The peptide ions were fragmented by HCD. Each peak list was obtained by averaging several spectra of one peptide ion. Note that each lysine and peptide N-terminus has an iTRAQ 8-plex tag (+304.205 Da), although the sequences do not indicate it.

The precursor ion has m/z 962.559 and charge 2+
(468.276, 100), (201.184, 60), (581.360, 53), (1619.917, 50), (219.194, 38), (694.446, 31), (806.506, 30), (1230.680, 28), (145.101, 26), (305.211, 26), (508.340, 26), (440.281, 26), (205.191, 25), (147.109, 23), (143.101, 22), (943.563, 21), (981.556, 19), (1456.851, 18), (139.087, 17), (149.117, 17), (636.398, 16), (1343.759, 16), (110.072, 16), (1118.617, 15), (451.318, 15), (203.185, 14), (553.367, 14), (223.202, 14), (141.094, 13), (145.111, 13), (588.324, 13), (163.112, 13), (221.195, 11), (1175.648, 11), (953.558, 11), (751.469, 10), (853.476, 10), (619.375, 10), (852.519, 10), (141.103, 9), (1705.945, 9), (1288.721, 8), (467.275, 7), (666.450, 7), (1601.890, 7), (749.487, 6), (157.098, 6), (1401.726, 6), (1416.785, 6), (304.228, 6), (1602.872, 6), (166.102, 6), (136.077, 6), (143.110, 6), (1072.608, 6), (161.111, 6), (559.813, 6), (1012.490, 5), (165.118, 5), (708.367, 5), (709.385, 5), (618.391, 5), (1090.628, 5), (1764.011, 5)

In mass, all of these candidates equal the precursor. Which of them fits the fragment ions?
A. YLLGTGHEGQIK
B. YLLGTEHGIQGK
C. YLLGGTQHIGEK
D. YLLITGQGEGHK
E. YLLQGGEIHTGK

Candidate B. Matched b and y ions per candidate: 13 for A, 22 for B, 8 for C, 7 for D and 9 for E.

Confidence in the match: almost certain, 99%
Peak assignments: {"imm. H": 110.072, "imm. Y": 136.077, "cleaved tag": 305.211, "a1": 440.281, "y1": 451.318, "b1": 468.276, "y2": 508.340, "a2": 553.367, "b7^2": 559.813, "b2": 581.360, "b8^2": 588.324, "y3-H2O": 618.391, "y3-NH3": 619.375, "y3": 636.398, "a3": 666.450, "b3": 694.446, "y4": 749.487, "b4": 751.469, "y5": 806.506, "b5": 852.519, "y6": 943.563, "precursor-H2O^2": 953.558, "b6": 981.556, "y7": 1072.608, "a7": 1090.628, "b7": 1118.617, "b8": 1175.648, "y9": 1230.680, "b9": 1288.721, "y10": 1343.759, "b10": 1416.785, "y11": 1456.851}